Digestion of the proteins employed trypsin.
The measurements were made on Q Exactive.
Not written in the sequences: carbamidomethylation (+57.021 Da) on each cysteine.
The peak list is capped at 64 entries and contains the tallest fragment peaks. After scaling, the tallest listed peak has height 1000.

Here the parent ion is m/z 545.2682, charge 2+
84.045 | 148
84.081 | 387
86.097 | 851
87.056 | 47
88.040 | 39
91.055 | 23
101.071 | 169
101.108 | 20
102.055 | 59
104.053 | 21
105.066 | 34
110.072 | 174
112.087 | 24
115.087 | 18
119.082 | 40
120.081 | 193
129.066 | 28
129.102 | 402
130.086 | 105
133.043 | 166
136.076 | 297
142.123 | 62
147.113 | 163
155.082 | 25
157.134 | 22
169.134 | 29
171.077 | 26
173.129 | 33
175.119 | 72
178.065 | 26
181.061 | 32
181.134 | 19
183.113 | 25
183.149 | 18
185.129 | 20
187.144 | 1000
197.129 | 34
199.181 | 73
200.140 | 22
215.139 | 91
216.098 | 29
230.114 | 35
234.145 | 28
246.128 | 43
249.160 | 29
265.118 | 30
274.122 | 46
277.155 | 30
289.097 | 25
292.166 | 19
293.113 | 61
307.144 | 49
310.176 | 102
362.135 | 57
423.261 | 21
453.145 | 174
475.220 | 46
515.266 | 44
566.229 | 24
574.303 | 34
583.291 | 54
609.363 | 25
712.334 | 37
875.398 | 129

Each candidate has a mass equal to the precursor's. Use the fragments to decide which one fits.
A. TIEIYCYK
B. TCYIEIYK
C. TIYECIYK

Answer: C
Per candidate, the matched b and y ions number 4 for A, 3 for B and 7 for C.

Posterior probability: 0.99
Fragment matches:
ion	m/z
imm E-H2O	84.045
imm K-NH3	84.081
imm L/I	86.097
imm K	101.108
imm E	102.055
y1-H2O	129.102
y1-NH3	130.086
imm C(cam)	133.043
imm Y	136.076
y1	147.113
a2	187.144
b2-H2O	197.129
b2	215.139
CI-CO internal	246.128
IY-CO internal	249.160
YE-CO internal	265.118
CI internal	274.122
IY internal	277.155
y2-H2O	292.166
YE internal	293.113
y2	310.176
y3	423.261
YEC internal	453.145
IYEC internal	566.229
y4	583.291
y5	712.334
y6	875.398